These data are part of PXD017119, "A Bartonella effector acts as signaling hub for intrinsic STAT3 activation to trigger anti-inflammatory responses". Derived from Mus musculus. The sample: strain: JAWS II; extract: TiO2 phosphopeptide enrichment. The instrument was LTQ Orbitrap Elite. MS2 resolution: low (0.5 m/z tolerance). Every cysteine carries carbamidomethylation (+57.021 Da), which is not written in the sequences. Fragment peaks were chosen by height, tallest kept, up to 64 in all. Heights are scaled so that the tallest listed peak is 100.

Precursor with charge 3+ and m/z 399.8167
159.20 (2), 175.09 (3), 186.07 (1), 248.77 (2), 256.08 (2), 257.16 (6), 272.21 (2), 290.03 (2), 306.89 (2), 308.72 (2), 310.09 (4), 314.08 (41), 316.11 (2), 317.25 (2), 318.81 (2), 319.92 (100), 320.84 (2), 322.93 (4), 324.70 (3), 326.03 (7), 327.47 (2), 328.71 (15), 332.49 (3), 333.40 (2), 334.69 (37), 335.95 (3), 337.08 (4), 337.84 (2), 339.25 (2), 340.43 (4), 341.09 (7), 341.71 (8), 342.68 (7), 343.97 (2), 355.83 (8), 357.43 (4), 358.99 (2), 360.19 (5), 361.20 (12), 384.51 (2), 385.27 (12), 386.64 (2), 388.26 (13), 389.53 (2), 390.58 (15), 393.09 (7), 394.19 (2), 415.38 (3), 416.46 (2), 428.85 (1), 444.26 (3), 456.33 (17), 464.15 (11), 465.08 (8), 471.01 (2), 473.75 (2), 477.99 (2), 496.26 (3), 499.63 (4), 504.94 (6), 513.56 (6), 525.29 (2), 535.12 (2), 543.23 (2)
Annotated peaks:
175.09,y1 +R
334.69,b6^2
257.16,b5-98^2
First choice: M(ox)S(ph)KPAGSTS(ph)R (prob. 0.50); or M(ox)S(ph)KPAGS(ph)TSR (prob. 0.30); or M(ox)S(ph)KPAGST(ph)SR (prob. 0.10)
Precursor neutral mass: 1196.428 Da